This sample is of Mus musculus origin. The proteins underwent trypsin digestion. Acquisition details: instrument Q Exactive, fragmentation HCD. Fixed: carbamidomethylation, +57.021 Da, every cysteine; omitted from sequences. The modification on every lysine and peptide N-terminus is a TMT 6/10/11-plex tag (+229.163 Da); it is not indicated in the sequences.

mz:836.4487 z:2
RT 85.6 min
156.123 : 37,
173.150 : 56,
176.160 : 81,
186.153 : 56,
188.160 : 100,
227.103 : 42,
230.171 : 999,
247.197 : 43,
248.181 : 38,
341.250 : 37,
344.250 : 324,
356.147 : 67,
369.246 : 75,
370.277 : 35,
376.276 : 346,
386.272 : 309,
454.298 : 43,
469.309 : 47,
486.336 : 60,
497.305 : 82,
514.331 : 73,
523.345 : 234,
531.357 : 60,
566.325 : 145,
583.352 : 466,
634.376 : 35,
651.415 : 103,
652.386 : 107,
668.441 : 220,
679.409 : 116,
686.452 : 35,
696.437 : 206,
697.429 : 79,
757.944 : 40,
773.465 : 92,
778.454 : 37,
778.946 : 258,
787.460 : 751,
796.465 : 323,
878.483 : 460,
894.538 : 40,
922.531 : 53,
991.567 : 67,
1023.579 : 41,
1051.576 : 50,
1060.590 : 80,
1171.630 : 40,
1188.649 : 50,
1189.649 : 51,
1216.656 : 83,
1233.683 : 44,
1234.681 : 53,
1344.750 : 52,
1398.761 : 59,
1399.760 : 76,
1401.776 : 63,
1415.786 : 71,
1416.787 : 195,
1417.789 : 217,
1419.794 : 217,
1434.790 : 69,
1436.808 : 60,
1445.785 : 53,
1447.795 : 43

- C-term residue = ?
  Lysine [K].

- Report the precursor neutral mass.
  That works out to 1670.883 Da: (m/z − 1.00728) × 2.

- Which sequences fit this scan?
  RQS(+79.97)IPEEFK
How sure: 0.99

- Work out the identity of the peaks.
  - 227.103: internal PE
- 230.171: whole tag
- 356.147: internal PEE
- 376.276: y1+
- 386.272: b1+
- 486.336: a2+
- 497.305: b2-NH3+
- 514.331: b2+
- 523.345: y2+
- 583.352: b3-H3PO4+
- 634.376: y3-H2O+
- 652.386: y3+
- 696.437: b4-H3PO4+
- 787.460: precursor-H3PO4++
- 878.483: y5+
- 922.531: b6-H3PO4+
- 991.567: y6+
- 1051.576: b7-H3PO4+
- 1060.590: y7-H3PO4+
- 1188.649: y8-H3PO4+
- 1189.649: y8-H3PO4+ iso1

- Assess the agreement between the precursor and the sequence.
  The theoretical value, m/z 836.4472, yields a relative error of +1.8 ppm.

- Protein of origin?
  Glutamate receptor-interacting protein 1 (Grip1, Q925T6), residues 41 to 49.